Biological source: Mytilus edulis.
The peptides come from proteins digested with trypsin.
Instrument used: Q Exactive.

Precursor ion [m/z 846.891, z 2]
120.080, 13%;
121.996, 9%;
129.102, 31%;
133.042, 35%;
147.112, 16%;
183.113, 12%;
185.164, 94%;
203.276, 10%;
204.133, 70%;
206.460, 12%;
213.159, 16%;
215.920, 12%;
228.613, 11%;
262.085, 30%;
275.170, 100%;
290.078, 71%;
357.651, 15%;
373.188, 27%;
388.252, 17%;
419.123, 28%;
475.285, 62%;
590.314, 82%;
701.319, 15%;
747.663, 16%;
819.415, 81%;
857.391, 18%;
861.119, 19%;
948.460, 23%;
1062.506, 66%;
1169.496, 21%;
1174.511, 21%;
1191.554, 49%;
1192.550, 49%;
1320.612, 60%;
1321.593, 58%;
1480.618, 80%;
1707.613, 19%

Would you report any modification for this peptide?
Yes, as follows: carbamidomethylation on C3.

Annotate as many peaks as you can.
147.112 (y1); 204.133 (y2); 275.170 (y3); 388.252 (y4); 475.285 (y5); 590.314 (y6); 819.415 (y8); 948.460 (y9); 1062.506 (y10); 1191.554 (y11); 1480.618 (y13); 213.159 (b2); 373.188 (b3); 129.102 (y1-H2O); 1174.511 (y11-NH3); 185.164 (a2); 262.085 (int. C(cam)E-CO); 290.078 (int. C(cam)E); 419.123 (int. C(cam)EE); 133.042 (imm. C(cam)); 1192.550 (y11+i)

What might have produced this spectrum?
VIC(cam)EENETQDSIAGK
Conf.: firm

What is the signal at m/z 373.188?
m/z 373.188 is assigned as b3, that is, the first 3 residues (VIC), charge 1+.

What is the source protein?
Threonine synthase-like 1 (MEDL_10088, A0A8S3QFT9), residues 205 to 219 (not unique: other genes encoding it, 1).

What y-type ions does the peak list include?
y1, y2, y3, y4, y5, y6, y8, y9, y10, y11 and y13.